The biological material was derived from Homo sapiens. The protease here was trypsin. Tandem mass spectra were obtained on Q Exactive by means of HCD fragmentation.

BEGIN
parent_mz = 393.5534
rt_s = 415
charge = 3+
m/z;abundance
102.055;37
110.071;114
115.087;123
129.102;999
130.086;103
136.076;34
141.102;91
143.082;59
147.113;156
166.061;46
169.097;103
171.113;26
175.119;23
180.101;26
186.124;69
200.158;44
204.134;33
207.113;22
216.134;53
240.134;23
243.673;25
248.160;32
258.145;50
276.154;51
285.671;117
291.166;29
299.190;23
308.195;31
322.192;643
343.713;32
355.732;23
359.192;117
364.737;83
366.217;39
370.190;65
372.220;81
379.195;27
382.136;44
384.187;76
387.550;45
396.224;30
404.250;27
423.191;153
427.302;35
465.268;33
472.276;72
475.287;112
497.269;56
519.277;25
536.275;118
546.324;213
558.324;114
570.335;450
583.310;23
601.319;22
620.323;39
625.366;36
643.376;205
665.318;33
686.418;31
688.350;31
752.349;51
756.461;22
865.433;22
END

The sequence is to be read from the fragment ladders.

The precursor is at m/z 393.5534, its charge is 3+, and its neutral mass is 1177.638 Da.

From the C-terminus, the y series, with water plus one proton (19.018) as its origin:
y1 147.113: +128.095 = K
y2 276.154: +129.041 = E
y3 423.191: +147.037 = M(+15.99)
y4 536.275: +113.084 = L/I
y5 665.318: +129.043 = E
y6 752.349: +87.031 = S
y7 865.433: +113.084 = L/I
Intact peptide (MH+) less the final y ion: 313.21 = a gap that this step does not resolve

Series: b; read from: N-terminus; start: a proton (1.007):
b2 186.124: +185.117 = a gap that could be G + K
b4 427.302: +241.178 = a gap that could be K + L/I
b6 643.376: +216.074 = a gap that could be D + T, or E + S
b7 756.461: +113.085 = L/I
From the last b ion to the whole peptide (MH+ - H2O): 404.17 = a gap that this step does not resolve

From b 186.124, y 865.433 and the neutral mass: 128.10 = K

Putting the steps together: [185.117]KLSELM[+15.9949]EK. This is not a full sequence. I and L are not distinguished.

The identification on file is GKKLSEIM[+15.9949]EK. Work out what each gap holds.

GK weighs 185.116, for the gap of 185.117.
Whole peptide: calculated 1177.638 Da, measured 1177.638.

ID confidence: secure, 99%
Annotation: 102.055 (immonium E); 129.102 (y1-H2O); 130.086 (y1-NH3); 147.113 (y1); 169.097 (b2-NH3); 186.124 (b2); 258.145 (y2-H2O); 276.154 (y2); 322.192 (b6++); 359.192 (y3-CH4SO); 372.220 (prec-CH4SO+++); 387.550 (prec-H2O+++); 423.191 (y3); 427.302 (b4); 465.268 (y8-CH4SO++); 472.276 (y4-CH4SO); 497.269 (y8++); 536.275 (y4); 601.319 (y5-CH4SO); 625.366 (b6-H2O); 643.376 (b6); 665.318 (y5); 688.350 (y6-CH4SO); 752.349 (y6); 756.461 (b7); 865.433 (y7)